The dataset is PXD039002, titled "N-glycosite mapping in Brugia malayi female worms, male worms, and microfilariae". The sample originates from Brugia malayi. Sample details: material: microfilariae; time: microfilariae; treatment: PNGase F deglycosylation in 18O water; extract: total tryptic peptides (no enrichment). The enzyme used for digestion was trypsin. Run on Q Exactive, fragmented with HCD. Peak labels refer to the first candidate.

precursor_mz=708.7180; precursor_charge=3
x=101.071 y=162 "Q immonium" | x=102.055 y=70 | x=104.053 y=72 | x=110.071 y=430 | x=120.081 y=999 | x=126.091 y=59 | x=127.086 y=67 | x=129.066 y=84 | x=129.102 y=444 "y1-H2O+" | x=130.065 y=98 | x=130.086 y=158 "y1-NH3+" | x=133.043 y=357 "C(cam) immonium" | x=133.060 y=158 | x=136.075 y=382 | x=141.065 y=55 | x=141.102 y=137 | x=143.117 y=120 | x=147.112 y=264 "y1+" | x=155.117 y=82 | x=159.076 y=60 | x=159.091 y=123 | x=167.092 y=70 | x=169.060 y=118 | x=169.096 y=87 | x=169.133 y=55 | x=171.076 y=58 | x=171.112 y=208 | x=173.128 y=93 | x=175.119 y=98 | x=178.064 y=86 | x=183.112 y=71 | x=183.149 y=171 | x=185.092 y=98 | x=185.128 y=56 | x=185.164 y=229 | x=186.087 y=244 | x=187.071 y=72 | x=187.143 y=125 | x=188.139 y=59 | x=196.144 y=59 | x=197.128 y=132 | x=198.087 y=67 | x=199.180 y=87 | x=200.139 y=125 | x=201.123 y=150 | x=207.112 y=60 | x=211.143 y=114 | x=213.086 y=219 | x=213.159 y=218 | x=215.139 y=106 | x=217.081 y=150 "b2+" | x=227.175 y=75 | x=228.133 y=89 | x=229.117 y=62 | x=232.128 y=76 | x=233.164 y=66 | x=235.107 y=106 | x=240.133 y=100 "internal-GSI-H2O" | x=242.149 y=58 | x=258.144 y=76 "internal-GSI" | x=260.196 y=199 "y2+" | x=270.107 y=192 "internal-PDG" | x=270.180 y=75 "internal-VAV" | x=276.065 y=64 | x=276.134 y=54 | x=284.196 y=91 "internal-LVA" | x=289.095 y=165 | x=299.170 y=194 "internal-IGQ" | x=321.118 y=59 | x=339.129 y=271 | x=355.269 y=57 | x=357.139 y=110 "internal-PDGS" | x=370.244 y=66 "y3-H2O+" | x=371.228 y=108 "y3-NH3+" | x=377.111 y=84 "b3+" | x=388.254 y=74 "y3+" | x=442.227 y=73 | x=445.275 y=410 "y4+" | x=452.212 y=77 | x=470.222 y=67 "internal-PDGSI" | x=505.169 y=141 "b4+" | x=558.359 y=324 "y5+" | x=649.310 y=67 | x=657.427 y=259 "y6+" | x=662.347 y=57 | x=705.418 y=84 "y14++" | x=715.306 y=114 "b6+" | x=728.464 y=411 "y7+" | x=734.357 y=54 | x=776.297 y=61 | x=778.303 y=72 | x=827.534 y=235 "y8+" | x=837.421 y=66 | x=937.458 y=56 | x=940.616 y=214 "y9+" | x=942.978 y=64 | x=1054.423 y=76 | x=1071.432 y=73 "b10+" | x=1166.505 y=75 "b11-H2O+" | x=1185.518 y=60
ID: TDC(+57.02)QPLPDGSILVAVIGQLK
Conf.: 0.99
PTMs: carbamidomethylation on C3
Molecular formula: C93H158N24O30S
Calculated mass: 2123.1296 Da
Matched intensity: 39%
Bond coverage: 14 of 19
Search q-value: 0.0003
Source protein: NTF2-related export protein (bma-ran-4, A0A0J9XUC7)
Location: 77-96
Order taken from the database: T1-D2, P5-L6, P7-S10